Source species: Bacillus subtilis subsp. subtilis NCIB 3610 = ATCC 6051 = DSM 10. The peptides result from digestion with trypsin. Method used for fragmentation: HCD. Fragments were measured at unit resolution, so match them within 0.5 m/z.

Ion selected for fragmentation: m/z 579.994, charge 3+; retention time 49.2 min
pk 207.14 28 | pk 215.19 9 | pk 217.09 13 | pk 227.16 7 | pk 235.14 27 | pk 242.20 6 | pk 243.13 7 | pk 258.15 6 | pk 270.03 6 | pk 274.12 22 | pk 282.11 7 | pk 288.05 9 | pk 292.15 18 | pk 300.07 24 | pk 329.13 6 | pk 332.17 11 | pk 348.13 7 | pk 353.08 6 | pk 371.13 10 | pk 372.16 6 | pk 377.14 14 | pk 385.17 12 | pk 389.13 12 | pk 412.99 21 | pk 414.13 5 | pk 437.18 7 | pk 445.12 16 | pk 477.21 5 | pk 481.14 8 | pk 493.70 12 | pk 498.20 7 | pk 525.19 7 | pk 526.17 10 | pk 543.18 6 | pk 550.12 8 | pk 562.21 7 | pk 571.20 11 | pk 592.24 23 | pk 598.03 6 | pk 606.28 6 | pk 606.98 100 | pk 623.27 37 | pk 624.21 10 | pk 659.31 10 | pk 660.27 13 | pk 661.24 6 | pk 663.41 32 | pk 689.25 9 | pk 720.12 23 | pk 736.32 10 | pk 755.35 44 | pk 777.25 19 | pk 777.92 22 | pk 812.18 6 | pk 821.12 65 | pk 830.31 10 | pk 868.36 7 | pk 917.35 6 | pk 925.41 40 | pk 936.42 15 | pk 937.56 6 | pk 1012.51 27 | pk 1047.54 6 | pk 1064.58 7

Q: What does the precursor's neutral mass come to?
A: In daltons, 1736.960, from (m/z − 1.00728) × 3.

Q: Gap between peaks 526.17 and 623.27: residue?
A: It works out to 97.10, which fits proline (P) (residue mass 97.05).

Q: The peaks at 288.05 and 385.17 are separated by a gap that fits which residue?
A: Measured gap 97.12 versus residue mass 97.05: a match to proline (P).

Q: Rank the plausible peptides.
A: PSDLIPELQGRFPIR
Certainty: 99%

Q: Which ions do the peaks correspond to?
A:
y2 288.05
y3 385.17
y7(2+) 437.18
y7(3+) 292.15
y8(2+) 493.70
y10(2+) 606.98
y11(2+) 663.41
y12(2+) 720.12
y13(2+) 777.92
y14(2+) 821.12
b3 300.07
b4 412.99
b5 526.17
b6 623.27
b7(2+) 377.14
y2-H2O 270.03
b3-H2O 282.11
a5 498.20
b4 iso1 414.13
b6 iso1 624.21

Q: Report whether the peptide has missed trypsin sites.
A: 1: after R11.